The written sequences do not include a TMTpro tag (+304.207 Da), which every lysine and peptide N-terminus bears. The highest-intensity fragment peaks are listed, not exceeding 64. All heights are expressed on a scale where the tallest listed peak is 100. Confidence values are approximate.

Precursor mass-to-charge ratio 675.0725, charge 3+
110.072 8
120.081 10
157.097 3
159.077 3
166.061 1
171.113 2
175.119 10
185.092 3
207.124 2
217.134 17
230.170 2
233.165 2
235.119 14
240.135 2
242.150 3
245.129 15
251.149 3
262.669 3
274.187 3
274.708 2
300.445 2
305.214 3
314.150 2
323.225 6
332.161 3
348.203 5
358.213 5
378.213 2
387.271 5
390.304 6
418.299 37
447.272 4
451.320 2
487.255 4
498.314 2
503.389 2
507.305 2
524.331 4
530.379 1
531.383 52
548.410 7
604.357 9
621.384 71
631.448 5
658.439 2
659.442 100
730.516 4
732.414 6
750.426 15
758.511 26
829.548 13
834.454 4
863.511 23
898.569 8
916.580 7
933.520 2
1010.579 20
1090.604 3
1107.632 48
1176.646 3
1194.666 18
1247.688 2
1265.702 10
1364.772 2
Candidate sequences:
1. LLQVASPFLEPHLVR - 0.99
PTMs: only the fixed ones | Molecular formula: C89[13C]7H156N22[15N]2O23 | Error: +0.3 ppm | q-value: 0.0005 | Species: Homo sapiens
Assignments:
* 110.07 = imm. H
* 120.08 = imm. F
* 157.10 = SP-28 internal
* 159.08 = AS internal
* 171.11 = VA internal
* 175.12 = y1
* 185.09 = SP internal
* 207.12 = PH-28 internal
* 217.13 = PF-28 internal
* 235.12 = PH internal
* 242.15 = LQ internal
* 245.13 = PF internal
* 251.15 = HL internal
* 262.67 = y4^2
* 274.19 = y2
* 305.21 = intact tag
* 314.15 = SPF-18 internal
* 332.16 = SPF internal
* 348.20 = PHL internal
* 358.21 = PFL internal
* 387.27 = y3
* 390.30 = a1
* 418.30 = b1
* 447.27 = PHLV internal
* 487.26 = PFLE internal
* 503.39 = a2
* 507.31 = y4-17
* 524.33 = y4
* 531.38 = b2
* 604.36 = y5-17
* 621.38 = y5
* 631.45 = a3
* 659.44 = b3
* 730.52 = a4
* 732.41 = y6-18
* 750.43 = y6
* 758.51 = b4
* 829.55 = b5
* 863.51 = y7
* 898.57 = b6-18
* 916.58 = b6
* 1010.58 = y8
* 1090.60 = y9-17
* 1107.63 = y9
* 1176.65 = y10-18
* 1194.67 = y10
* 1247.69 = y11-18
* 1265.70 = y11
* 1364.77 = y12

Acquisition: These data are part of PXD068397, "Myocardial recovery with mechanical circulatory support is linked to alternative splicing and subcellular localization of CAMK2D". organism=Homo sapiens. enzyme=trypsin. The mass spectrometer was Q Exactive HF-X. Charge deconvolution was applied to those fragments whose charge was readable.